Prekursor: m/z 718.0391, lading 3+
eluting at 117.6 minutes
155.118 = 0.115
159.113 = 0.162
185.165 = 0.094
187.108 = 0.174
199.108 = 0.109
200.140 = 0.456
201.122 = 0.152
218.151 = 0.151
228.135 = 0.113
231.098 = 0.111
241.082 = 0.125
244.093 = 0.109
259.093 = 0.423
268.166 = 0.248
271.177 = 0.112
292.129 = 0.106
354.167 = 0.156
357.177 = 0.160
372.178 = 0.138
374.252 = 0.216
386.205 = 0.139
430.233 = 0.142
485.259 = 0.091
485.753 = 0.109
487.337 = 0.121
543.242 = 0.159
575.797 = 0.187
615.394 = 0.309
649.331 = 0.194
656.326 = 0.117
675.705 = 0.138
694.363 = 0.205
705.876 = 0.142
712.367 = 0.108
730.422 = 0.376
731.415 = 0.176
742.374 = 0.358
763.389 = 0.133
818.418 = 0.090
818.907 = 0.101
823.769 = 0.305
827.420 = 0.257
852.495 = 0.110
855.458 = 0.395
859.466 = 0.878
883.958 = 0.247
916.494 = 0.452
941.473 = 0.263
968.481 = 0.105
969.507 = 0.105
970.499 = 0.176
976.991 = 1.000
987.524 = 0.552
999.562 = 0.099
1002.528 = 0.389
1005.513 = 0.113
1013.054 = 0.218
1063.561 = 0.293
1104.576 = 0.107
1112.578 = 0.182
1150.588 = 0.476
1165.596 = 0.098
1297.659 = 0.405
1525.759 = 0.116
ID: AKADIQDIFYQEDQIRAK (0.99)
Formula: C95H150N26O31 | Theoretical neutral mass: 2151.0960 Da | Intensity explained: 69% | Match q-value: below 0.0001 | Protein's organism: Mus musculus | Observed mass: 2151.095 Da | Order not shown by the fragments: A17-K18
Identified fragments: 200.140: b2, 201.122: y2-17, 218.151: y2, 244.093: QD internal, 271.177: b3, 292.129: YQ internal, 357.177: DIQ internal, 374.252: y3, 386.205: b4, 430.233: y7(2+), 485.259: y8-18(2+), 485.753: y8-17(2+), 487.337: y4, 575.797: y9(2+), 615.394: y5, 649.331: y10(2+), 694.363: y17(3+), 705.876: y11(2+), 712.367: prec-17(3+), 730.422: y6, 742.374: b7, 763.389: y12(2+), 818.418: y13-18(2+), 818.907: y13-17(2+), 827.420: y13(2+), 855.458: b8, 859.466: y7, 883.958: y14(2+), 941.473: y15(2+), 968.481: y16-17(2+), 969.507: y8-18, 970.499: y8-17, 976.991: y16(2+), 987.524: y8, 1002.528: b9, 1150.588: y9, 1165.596: b10, 1297.659: y10, 1525.759: y12

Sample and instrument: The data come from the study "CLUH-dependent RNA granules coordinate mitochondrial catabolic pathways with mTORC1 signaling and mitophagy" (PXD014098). Derived from Mus musculus. The sample: material: primary hepatocytes; genotype: liver-specific Cluh knockout. The protein sample was treated with trypsin for digestion. Mass spectrometer Q Exactive, fragmentation HCD.